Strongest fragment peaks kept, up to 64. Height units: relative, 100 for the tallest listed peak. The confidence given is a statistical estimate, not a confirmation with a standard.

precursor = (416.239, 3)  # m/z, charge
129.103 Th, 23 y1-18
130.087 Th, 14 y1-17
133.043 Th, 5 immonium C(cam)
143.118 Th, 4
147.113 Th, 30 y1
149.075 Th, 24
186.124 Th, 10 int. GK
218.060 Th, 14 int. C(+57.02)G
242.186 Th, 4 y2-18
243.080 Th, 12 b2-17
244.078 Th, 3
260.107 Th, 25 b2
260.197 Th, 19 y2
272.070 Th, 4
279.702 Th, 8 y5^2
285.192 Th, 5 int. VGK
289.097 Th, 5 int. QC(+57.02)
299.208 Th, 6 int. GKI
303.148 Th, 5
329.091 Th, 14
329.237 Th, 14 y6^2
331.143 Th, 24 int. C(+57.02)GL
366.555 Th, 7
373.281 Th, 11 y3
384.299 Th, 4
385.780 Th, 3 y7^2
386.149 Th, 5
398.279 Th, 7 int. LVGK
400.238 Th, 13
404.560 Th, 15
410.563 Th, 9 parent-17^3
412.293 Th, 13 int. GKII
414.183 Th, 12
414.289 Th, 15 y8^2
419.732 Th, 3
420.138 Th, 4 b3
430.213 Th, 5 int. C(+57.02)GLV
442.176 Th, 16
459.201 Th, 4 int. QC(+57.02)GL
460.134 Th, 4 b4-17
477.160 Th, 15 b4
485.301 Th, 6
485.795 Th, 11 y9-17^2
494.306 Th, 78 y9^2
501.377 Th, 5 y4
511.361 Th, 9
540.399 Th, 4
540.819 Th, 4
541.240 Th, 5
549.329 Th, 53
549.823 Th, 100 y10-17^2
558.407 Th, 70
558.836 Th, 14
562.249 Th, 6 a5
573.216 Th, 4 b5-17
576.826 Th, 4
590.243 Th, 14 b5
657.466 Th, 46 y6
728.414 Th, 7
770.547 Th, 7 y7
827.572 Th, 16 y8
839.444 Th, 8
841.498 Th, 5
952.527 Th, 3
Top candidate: MQC(+57.02)GLVGKIIK [99%]
Chemical formula: C54H99N15O14S2 | Share of listed intensity explained: 65% | Order taken from the database: M1-Q2

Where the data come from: Experimental condition: run type: standard. Fragmentation | HCD. Material: synthetic peptides.